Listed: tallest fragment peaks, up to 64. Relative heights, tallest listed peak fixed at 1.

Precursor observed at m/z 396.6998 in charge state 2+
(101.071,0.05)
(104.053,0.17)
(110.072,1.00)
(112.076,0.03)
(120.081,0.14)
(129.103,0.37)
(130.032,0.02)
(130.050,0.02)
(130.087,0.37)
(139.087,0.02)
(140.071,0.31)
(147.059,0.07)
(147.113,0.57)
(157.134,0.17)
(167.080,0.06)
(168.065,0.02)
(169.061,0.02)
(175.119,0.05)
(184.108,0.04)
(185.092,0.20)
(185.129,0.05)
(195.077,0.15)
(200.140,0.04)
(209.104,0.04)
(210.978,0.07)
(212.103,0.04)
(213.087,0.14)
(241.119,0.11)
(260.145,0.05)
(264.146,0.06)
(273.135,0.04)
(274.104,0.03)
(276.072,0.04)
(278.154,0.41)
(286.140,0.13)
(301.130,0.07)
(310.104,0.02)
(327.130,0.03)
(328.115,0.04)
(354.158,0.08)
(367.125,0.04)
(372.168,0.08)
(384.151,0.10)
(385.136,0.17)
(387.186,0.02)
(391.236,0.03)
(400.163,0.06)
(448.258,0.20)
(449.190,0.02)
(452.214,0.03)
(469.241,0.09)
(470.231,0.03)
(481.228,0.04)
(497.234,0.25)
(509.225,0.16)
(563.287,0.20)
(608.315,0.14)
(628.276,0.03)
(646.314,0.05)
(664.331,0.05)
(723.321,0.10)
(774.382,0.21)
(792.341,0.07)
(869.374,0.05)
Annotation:
| m/z | ion |
|---|---|
| 147.11 | y(1) +K |
| 278.15 | y(2) +M |
| 391.24 | y(3) +L |
| 448.26 | y(4) +G |
| 563.29 | y(5) +D |
| 664.33 | y(6) +T |
| 129.10 | y(1)-18 |
| 130.09 | y(1)-17 |
| 260.15 | y(2)-18 |
| 212.10 | b(2)-18 |
| 213.09 | b(2)-17 |
| 327.13 | b(3)-18 |
| 328.12 | b(3)-17 |
| 384.15 | b(4)-18 |
| 385.14 | b(4)-17 |
| 497.23 | b(5)-18 |
| 628.28 | b(6)-18 |
| 101.07 | a(1) |
| 274.10 | internal-TDG |
| 286.14 | internal-DGL |
| 387.19 | internal-TDGL |
| 104.05 | imm. M |
Plausible peptides:
- QTDGLMK (prob. 99%)
Chemical formula: C32H57N9O12S | Precursor error: +0.4 ppm | Intensity explained: 46% | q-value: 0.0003 | Source protein: Benzaldehyde dehydrogenase YfmT (yfmT, O06478) | Position in protein: 334-340 | Protein's organism: Bacillus subtilis | Precursor neutral mass: 791.385 Da | Order not shown by the fragments: none

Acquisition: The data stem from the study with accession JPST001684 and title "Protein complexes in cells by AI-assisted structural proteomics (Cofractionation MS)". The origin of the sample is Bacillus subtilis subsp. subtilis str. 168. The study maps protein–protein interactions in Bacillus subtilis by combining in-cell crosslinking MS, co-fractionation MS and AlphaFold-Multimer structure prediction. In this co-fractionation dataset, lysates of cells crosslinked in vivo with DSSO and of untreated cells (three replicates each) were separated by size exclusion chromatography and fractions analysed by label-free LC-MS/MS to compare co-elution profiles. Sample details: strain: 168. Enzyme used for proteolysis: trypsin. The instrument was Q Exactive.